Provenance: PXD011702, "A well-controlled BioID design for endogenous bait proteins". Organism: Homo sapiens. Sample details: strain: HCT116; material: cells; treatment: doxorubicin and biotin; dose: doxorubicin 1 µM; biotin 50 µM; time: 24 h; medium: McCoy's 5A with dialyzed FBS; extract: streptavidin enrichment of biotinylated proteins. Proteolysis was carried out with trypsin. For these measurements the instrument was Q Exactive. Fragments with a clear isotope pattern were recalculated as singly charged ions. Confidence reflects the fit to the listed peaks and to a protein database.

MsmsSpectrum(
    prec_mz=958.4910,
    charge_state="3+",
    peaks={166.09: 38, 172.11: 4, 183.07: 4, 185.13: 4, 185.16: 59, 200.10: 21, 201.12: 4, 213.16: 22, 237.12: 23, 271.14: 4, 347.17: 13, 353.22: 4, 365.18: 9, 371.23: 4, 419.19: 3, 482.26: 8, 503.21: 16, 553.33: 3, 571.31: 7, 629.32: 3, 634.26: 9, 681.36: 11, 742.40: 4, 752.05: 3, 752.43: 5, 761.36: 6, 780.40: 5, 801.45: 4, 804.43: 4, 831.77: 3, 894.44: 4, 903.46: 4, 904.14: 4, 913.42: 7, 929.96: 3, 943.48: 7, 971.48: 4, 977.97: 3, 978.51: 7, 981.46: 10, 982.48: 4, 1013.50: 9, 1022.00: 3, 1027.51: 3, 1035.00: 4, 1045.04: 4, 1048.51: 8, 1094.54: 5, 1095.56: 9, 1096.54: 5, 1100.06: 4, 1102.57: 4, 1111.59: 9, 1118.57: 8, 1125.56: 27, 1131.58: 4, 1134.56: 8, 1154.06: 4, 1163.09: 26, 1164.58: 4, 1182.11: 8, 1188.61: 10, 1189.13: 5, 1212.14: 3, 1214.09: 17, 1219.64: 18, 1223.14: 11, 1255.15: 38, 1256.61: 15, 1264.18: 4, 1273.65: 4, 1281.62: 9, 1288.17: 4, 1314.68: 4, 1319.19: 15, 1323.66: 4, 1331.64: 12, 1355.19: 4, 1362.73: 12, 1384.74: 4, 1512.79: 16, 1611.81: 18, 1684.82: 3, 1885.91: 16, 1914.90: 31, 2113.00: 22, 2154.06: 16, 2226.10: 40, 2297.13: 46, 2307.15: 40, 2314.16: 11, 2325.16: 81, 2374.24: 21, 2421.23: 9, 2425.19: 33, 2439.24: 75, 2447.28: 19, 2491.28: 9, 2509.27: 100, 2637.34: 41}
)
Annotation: y1 +F = 166.09; y2 +A = 237.12; y3 +Q = 365.18; b2 +VI = 213.16; b4 +GT = 371.23; b7 +LEE = 742.40; b9 +VH = 978.51; b10 +M(ox) = 1125.56; b14^2 = 761.36; b17 +INH = 1885.91; b17^2 = 943.48; b22 = 2325.16; b22^2 = 1163.09; b23^2 +L = 1219.64; b24 +A = 2509.27; b24^2 = 1255.15; b25 +Q = 2637.34; b25^2 = 1319.19; y3-H2O = 347.17; y4-NH3 = 419.19; y23-CH4SO = 2439.24; b4-H2O = 353.22; b21-H2O^2 = 1118.57; b22-H2O = 2307.15; b23-CH4SO = 2374.24; b23-NH3 = 2421.23; b24-H2O = 2491.28; a2 = 185.16; internal AQ-CO = 172.11; internal AL = 185.13; internal AQ = 200.10; internal AQA = 271.14; internal PGITAL = 553.33
Plausible peptides:
- VIGTLEEVHM(ox)PQNGINHPGITALAQAF, 0.90
Molecular formula: C127H201N35O39S | Monoisotopic mass: 2872.4542 Da | Matched intensity: 56% | Cleavages seen: 12 of 26 | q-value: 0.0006 | Precursor neutral mass: 2872.451 Da | Peptide ends: one end was not made by the enzyme | Order not fixed by the main ion series: V1-I2, G3-T4, L5-E7, V8-H9, P11-G14, I15-H17, P18-A22